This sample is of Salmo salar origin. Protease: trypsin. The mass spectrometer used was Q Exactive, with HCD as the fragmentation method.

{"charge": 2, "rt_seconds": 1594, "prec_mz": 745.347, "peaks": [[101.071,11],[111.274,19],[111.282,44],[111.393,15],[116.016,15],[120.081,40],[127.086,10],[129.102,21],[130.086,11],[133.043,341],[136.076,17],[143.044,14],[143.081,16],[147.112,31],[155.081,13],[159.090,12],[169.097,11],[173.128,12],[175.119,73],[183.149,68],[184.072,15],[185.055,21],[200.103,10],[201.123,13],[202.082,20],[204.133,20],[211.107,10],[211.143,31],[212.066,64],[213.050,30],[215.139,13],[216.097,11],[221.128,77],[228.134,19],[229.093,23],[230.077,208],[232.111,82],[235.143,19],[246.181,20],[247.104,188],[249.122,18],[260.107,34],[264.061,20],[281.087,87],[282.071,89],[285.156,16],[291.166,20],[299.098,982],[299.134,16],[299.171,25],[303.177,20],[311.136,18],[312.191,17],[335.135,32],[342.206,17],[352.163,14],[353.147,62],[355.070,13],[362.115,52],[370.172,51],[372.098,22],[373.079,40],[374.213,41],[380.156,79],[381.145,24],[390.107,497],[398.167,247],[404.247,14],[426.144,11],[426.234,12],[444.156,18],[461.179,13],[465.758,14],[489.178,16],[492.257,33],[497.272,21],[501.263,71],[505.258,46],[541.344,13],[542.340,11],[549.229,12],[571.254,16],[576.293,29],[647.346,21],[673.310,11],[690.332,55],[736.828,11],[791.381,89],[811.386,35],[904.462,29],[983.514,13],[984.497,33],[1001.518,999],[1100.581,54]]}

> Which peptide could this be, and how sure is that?
1) DNC[+57.0215]VPLTNAMAQR (99%)

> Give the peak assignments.
m/z 101.071: imm Q
m/z 133.043: imm C(cam)
m/z 175.119: y1
m/z 183.149: PL-CO internal
m/z 200.103: AQ internal
m/z 202.082: a2
m/z 211.143: PL internal
m/z 212.066: b2-H2O
m/z 213.050: b2-NH3
m/z 215.139: LT internal
m/z 216.097: TN internal
m/z 230.077: b2
m/z 232.111: C[+57.0215]V-CO internal
m/z 260.107: C[+57.0215]V internal
m/z 303.177: y2
m/z 312.191: PLT internal
m/z 362.115: a3
m/z 372.098: b3-H2O
m/z 373.079: b3-NH3
m/z 374.213: y3
m/z 390.107: b3
m/z 426.234: PLTN internal
m/z 461.179: a4
m/z 489.178: b4
m/z 492.257: y9-H2O^2+
m/z 497.272: PLTNA internal
m/z 501.263: y9^2+
m/z 505.258: y4
m/z 576.293: y5
m/z 673.310: y6-NH3
m/z 690.332: y6
m/z 736.828: p-NH3^2+
m/z 791.381: y7
m/z 904.462: y8
m/z 983.514: y9-H2O
m/z 984.497: y9-NH3
m/z 1001.518: y9
m/z 1100.581: y10